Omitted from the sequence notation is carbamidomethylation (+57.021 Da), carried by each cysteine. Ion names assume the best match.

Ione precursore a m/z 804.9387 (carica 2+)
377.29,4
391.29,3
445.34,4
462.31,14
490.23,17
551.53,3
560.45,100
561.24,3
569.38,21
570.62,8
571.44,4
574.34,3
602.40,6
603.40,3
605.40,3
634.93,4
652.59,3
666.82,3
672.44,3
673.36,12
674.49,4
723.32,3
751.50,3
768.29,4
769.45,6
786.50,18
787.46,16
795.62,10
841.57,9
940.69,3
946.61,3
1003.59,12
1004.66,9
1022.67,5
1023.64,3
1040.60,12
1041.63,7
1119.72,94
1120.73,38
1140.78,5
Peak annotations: 1119.72 = y10, 560.45 = y10 2+, 391.29 = b4, 490.23 = b5, 1040.60 = b10, 462.31 = a5, 569.38 = y5 or b6-H2O, 1041.63 = b10 13C, 1120.73 = y10 13C
Interpretation: YLGGVPPDQLPPSLR (85%)
PTMs: none
Monoisotopic mass: 1607.8671 Da
Intensity explained: 63%
Cleavages seen: 3 of 14
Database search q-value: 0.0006
Protein: Laminin subunit alpha-5 (LAMA5, O15230)
Taxon: Homo sapiens
Peptide ends: one end was not made by the enzyme

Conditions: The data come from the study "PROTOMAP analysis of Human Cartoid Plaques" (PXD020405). Species: Homo sapiens. The sample was digested using trypsin. MS2 fragmentation method: CID. Fragment tolerance: 0.5 m/z.